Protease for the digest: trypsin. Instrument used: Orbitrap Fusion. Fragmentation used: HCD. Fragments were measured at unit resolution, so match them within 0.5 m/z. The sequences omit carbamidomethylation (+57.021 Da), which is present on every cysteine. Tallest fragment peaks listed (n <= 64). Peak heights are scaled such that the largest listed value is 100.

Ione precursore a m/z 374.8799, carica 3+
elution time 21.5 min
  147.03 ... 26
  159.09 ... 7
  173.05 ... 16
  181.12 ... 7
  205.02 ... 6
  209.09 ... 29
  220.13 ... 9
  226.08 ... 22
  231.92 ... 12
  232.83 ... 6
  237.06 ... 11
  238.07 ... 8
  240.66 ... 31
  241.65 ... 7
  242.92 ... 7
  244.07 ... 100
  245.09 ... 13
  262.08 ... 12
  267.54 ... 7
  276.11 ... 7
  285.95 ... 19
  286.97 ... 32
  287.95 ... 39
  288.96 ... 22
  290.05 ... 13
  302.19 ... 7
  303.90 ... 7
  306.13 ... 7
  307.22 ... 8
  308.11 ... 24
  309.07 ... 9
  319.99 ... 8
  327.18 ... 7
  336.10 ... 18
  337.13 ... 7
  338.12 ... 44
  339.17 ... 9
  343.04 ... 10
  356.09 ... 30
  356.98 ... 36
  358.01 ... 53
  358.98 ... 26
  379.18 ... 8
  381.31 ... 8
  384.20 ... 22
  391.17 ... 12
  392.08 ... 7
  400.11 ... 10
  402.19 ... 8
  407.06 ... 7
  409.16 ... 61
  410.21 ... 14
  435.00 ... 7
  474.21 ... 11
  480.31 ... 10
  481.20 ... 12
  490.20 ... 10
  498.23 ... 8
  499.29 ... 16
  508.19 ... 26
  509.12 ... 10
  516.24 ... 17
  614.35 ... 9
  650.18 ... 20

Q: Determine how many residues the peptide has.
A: Peptide length = 11 residues.

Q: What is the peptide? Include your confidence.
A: {"TVHAVVNGTPK": "firm, 99%"}

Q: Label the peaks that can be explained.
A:
y(2)	244.07
b(4)	409.16
y(7)++	358.01
b(3)	338.12
y(1)	147.03
b(5)	508.19
y(2)-H2O	226.08
y(4)-H2O or y(8)-H2O++	384.20
y(5)	516.24
a(2) or y(3)++	173.05
b(4) iso1	410.21
b(4)-H2O	391.17
b(5)-H2O	490.20
b(5) iso1	509.12
y(5)-H2O	498.23
y(4)	402.19
y(3)-H2O	327.18
b(4)++	205.02

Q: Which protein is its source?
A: Large ribosomal subunit protein bL28 (rpmB, D6GR09), residues 35 to 45.

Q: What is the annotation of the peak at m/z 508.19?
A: m/z: 508.19 | Ion: b(5) | Description: the first 5 residues (TVHAV), charge 1+

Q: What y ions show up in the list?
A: y1, y2, y4, y5 and y7.